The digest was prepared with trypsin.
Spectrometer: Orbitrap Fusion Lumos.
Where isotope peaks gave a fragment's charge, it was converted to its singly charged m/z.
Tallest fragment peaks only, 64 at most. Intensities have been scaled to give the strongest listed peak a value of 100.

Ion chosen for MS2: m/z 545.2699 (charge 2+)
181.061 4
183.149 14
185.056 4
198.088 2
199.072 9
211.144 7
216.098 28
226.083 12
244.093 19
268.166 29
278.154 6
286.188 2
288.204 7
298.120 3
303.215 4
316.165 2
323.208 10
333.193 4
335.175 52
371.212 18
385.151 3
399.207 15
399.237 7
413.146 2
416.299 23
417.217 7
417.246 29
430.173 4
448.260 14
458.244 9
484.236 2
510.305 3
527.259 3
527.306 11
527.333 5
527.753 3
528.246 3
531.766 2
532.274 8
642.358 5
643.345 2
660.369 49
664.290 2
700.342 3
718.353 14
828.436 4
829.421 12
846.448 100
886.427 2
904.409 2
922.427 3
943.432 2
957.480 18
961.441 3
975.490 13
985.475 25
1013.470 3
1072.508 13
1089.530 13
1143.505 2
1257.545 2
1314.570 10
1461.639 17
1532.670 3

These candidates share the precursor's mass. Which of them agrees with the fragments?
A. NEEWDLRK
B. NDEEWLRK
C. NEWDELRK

C, namely NEWDELRK. How many b and y ions does each candidate match? 6 for A, 4 for B and 8 for C.

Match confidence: 99%
Matched peaks: y2 303.215; y3 416.299; y5 660.369; y6 846.448; y7 975.490; b2 244.093; b3 430.173; b7 943.432; y2-NH3 286.188; y4-H2O 527.333; y5-H2O 642.358; y5-NH3 643.345; y6-H2O 828.436; y6-NH3 829.421; y7-H2O 957.480; b2-H2O 226.083; b3-NH3 413.146; a2 216.098; precursor 1089.530; internal ELR 399.237